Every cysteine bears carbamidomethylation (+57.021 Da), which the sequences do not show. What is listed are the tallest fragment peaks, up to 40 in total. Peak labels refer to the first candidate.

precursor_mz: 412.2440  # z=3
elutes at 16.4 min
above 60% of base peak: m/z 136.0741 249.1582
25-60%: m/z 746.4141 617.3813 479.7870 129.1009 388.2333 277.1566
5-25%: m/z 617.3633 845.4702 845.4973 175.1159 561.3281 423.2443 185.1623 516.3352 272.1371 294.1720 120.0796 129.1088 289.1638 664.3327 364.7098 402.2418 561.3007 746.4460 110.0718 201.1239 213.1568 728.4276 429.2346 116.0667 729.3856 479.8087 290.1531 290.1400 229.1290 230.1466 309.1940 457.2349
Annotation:
136.07  Imm-Y
249.16  a2
746.41  y6
617.38  y5
479.79  y8^2
388.23  y3
277.16  b2
845.50  y7
175.12  y1
561.33  y9^2
423.24  y7^2
516.34  y4
272.14  y2-NH3
289.16  y2
364.71  y6-H2O^2
729.39  y6-NH3
309.19  y5^2
Proposed sequence: LYLVETKVNR
How sure: confident
PTMs: none | Calculated mass: 1233.7081 Da | Precursor error: +1.7 ppm | Intensity explained: 67% | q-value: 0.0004 | Stretches of unproven order: none

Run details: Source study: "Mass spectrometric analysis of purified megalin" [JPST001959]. The origin of the sample is Rattus rattus. Proteolysis: trypsin. Measurements were performed with TripleTOF 5600 as the instrument.